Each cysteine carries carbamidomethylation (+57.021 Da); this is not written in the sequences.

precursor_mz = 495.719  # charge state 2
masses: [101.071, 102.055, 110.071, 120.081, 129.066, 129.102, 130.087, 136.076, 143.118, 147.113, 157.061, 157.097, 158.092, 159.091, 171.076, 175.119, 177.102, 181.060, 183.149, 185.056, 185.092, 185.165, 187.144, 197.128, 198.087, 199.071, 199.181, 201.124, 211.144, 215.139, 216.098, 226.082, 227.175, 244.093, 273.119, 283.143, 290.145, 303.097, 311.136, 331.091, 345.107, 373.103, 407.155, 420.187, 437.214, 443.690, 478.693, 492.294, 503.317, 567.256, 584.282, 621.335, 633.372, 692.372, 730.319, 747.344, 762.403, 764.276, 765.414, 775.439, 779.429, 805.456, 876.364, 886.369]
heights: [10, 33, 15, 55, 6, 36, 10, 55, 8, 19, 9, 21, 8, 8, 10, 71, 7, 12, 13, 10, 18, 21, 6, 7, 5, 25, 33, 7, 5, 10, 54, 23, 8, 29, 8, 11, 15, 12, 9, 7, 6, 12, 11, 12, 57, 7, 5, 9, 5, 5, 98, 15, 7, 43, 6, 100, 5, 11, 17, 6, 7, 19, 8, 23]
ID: NEYFFDR (high, 99%)
Modifications: none; Calculated monoisotopic mass: 989.4243 Da; Explained intensity: 52%; Cleavages seen: 5 of 6; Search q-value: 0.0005; Observed mass: 989.423 Da; Stretches of unproven order: N1-E2
Ion assignments:
102.055,Imm-E
120.081,Imm-F
136.076,Imm-Y
158.092,y(1)-17
175.119,y(1)
216.098,a(2)
226.082,b(2)-18
244.093,b(2)
273.119,y(2)-17
290.145,y(2)
407.155,b(3)
420.187,y(3)-17
437.214,y(3)
567.256,y(4)-17
584.282,y(4)
730.319,y(5)-17
747.344,y(5)

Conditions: The sample comes from Mus musculus. The sample: genotype: wild type; material: forebrain; extract: integral membrane fraction (carbonate-extracted); time: adult. The protein sample was treated with trypsin for digestion.